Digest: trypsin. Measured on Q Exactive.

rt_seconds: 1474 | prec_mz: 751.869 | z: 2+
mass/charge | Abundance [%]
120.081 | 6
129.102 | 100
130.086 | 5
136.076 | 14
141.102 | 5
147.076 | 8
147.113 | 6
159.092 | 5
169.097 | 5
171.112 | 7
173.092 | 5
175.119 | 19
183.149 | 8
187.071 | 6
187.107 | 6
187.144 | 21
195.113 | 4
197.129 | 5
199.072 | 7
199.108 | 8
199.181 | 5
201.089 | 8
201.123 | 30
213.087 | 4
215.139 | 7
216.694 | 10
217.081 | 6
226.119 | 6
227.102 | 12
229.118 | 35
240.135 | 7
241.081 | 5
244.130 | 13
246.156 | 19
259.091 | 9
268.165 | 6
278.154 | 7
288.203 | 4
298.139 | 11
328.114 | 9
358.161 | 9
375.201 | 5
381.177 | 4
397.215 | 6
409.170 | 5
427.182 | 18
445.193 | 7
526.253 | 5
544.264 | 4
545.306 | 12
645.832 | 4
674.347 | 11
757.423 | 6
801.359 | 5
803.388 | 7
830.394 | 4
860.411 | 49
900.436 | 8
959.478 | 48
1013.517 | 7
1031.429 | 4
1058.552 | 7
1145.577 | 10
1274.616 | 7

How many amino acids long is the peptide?
A total of 14 residues.

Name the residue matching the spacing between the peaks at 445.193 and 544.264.
Difference 99.071, in line with valine (V) (residue mass 99.068).

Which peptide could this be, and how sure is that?
VEESVVGEEAVEAR, probability 99%

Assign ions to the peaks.
169.097 = internal-SV-H2O | 171.112 = internal-AV | 173.092 = internal-EA-CO | 175.119 = y1+ | 187.071 = internal-GE | 187.107 = internal-SV | 199.072 = internal-ES-H2O | 201.089 = internal-EA | 201.123 = a2+ | 217.081 = internal-ES | 229.118 = b2+ | 241.081 = internal-EE-H2O | 246.156 = y2+ | 259.091 = internal-EE | 358.161 = b3+ | 375.201 = y3+ | 427.182 = b4-H2O+ | 445.193 = b4+ | 526.253 = b5-H2O+ | 544.264 = b5+ | 545.306 = y5+ | 674.347 = y6+ | 803.388 = y7+ | 860.411 = y8+ | 959.478 = y9+ | 1058.552 = y10+ | 1145.577 = y11+ | 1274.616 = y12+

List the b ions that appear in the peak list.
b2, b3, b4 and b5.

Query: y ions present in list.
y1, y2, y3, y5, y6, y7, y8, y9, y10, y11 and y12.